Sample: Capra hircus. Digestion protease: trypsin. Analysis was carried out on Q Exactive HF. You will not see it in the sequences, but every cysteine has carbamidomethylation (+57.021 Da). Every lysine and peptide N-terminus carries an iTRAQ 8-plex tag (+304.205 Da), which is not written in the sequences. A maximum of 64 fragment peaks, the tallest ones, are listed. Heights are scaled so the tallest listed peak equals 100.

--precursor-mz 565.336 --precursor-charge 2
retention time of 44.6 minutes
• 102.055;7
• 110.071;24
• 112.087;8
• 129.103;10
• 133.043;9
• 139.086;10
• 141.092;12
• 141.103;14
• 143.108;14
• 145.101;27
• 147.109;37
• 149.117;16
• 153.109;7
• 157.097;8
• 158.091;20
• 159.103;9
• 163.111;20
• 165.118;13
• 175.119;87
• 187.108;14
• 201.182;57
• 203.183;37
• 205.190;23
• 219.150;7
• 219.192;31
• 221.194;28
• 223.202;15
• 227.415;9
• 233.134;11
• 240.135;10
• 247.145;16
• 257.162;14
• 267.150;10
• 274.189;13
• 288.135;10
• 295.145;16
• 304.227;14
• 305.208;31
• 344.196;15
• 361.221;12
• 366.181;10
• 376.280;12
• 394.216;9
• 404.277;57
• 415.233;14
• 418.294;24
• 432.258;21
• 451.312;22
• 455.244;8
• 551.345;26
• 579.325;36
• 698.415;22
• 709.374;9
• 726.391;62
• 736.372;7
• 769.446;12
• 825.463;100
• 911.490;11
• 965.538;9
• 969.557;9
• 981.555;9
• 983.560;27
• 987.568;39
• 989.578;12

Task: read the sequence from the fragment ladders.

Taking the precursor at m/z 565.336 with its charge of 2+, we get a neutral mass of 1128.657 Da.

y ladder as read from the C-terminus, with water plus a proton (19.018) as the base:
y1 175.119: +156.101 = R
y2 274.189: +99.070 = V
y3 361.221: +87.032 = S
y4 432.258: +71.037 = A
y5 579.325: +147.067 = F
y6 726.391: +147.066 = F
Spacing between the final y ion and MH+: 403.27 = V with the terminal +304.21

The b series goes from the N-terminus, and its starting value is a proton (1.007):
b1 404.277: +403.270 = V with the terminal +304.21
b2 551.345: +147.068 = F
b3 698.415: +147.070 = F
b4 769.446: +71.031 = A
Last b ion to MH+ minus water: 342.21 = a stretch of undetermined residues

The spectrum matches VFFASVR, whose calculated mass is 1128.660 Da.

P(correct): 0.99
Peak annotations: 112.09 Imm-R-17, 158.09 y1-17, 175.12 y1, 257.16 y2-17, 274.19 y2, 344.20 y3-17, 361.22 y3, 366.18 internal FFA, 376.28 a1, 404.28 b1, 415.23 y4-17, 432.26 y4, 551.35 b2, 579.33 y5, 698.42 b3, 709.37 y6-17, 726.39 y6, 769.45 b4